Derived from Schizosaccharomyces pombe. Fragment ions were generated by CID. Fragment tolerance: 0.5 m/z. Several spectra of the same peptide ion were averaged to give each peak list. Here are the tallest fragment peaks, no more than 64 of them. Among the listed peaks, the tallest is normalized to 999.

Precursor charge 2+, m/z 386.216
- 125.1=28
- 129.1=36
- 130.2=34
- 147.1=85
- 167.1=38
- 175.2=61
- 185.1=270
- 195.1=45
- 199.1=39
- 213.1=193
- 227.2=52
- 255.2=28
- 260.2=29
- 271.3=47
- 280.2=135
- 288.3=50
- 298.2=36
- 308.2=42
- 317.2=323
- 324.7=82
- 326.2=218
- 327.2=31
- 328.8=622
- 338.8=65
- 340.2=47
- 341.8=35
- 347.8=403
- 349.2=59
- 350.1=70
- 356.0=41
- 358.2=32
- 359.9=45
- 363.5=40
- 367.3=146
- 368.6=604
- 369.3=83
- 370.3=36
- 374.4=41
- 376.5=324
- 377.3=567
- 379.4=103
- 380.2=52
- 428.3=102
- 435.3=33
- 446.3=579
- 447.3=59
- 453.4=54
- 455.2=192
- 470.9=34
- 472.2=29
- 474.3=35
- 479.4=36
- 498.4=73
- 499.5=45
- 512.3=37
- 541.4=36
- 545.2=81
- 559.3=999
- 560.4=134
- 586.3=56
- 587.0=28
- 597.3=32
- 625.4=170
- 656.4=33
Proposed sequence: DPIEGLK, 99%
PTMs: none; Calculated monoisotopic mass: 770.4174 Da; Explained intensity: 60%; Source protein: Pyruvate dehydrogenase E1 component subunit alpha, mitochondrial (pda1, Q10489); Stretches of unproven order: none
What each peak is: 147.1: y1; 260.2: y2; 317.2: y3; 446.3: y4; 559.3: y5; 280.2: y5^2; 656.4: y6; 328.8: y6^2; 213.1: b2; 326.2: b3; 455.2: b4; 512.3: b5; 625.4: b6; 129.1: y1-H2O; 428.3: y4-H2O; 541.4: y5-H2O; 195.1: b2-H2O; 308.2: b3-H2O; 185.1: a2; 298.2: a3; 377.3: precursor-H2O^2; 447.3: y4 M+1; 560.4: y5 M+1